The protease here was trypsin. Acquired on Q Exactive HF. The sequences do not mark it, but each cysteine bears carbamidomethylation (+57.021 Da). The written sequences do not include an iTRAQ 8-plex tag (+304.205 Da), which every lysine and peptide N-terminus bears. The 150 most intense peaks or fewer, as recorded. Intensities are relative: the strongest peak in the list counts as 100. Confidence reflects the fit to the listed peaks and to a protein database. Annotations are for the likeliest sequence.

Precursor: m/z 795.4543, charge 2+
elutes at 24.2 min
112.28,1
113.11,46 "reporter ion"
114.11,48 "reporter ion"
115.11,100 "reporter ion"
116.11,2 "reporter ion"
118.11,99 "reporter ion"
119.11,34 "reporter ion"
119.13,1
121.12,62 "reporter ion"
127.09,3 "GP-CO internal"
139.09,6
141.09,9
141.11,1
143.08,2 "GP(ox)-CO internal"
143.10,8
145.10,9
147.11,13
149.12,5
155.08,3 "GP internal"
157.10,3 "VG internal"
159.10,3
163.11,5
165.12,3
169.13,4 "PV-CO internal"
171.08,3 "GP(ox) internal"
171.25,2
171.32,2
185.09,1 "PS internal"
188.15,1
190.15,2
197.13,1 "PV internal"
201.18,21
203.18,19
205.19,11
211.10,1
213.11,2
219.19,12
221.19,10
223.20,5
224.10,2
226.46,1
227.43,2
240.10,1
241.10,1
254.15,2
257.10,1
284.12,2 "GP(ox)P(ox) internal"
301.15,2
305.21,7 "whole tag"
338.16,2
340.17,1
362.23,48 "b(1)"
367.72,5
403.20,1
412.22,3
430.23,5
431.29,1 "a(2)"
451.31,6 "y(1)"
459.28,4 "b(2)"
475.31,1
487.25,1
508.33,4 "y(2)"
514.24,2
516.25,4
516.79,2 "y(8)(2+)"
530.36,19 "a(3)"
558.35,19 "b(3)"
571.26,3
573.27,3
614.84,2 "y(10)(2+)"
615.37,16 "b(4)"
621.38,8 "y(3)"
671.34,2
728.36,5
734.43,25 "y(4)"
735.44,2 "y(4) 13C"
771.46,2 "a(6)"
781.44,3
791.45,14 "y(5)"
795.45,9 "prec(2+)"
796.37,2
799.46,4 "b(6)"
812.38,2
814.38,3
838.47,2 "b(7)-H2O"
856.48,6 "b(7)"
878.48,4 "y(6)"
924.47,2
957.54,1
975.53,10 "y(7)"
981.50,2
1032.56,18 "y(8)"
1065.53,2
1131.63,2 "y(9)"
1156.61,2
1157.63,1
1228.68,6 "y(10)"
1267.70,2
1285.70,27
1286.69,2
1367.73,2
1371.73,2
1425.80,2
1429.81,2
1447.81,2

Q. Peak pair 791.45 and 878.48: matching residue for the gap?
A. It works out to 87.03, which fits serine (S) (residue mass 87.03).

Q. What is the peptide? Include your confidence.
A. GPVGPSGP(ox)P(ox)GK (prob. 90%)

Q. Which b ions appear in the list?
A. b1, b2, b3, b4, b6 and b7.